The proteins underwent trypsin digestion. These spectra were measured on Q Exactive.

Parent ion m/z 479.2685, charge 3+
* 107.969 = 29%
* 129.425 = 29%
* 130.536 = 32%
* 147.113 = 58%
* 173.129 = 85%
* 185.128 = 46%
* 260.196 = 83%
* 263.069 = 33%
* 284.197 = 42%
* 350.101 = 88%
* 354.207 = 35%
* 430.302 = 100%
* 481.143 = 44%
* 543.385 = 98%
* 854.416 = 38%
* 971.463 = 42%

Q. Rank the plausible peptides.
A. {"SM(ox)DMIVSILAVLK": "90%", "SMDM(ox)IVSILAVLK": "10%"}
Localization is not certain.

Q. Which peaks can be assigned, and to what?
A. 147.113 [y1], 260.196 [y2], 430.302 [y4], 543.385 [y5], 350.101 [b3], 481.143 [b4], 185.128 [internal LA], 263.069 [internal M(ox)D], 284.197 [internal LAV]

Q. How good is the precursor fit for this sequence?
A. The calculated m/z is 479.2681, so the error is +0.7 ppm.

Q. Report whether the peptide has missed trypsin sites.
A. None.